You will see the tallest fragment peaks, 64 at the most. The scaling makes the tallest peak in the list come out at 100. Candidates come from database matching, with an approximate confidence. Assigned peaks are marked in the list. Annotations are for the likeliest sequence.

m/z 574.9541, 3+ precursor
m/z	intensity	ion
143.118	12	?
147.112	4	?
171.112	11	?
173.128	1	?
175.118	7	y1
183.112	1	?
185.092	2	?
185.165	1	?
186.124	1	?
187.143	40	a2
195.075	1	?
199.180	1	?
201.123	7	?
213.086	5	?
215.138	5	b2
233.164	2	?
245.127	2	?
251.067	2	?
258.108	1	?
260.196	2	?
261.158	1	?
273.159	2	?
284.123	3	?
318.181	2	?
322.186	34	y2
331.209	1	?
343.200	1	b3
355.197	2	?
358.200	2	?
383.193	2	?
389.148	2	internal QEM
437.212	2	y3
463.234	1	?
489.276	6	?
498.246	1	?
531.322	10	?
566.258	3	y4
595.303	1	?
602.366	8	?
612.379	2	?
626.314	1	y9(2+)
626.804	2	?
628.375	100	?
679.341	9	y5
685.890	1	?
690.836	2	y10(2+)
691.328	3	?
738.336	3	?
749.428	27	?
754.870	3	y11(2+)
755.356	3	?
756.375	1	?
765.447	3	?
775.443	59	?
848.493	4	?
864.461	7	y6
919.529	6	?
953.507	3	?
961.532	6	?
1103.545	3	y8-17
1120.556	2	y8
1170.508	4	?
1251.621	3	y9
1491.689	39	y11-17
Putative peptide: TIQEMQQK[Carbamidomethyl]LEDFR [90%]
Molecular formula: C73H119N21O25S; Calculated mass: 1721.8407 Da; Mass error: -0.1 ppm; Matched intensity: 33%; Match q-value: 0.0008; From protein: Alpha-actinin-4 (ACTN4, O43707); Residues: 324-336; Organism: Homo sapiens; Measured neutral mass: 1721.840 Da

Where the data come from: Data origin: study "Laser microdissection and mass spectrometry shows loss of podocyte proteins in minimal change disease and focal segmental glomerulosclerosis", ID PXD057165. The sample was obtained from Homo sapiens. Sample conditions: material: kidney glomeruli (laser-microdissected, FFPE biopsy); clinical group: control (time zero kidney transplant). Digest: trypsin. The instrument was Q Exactive.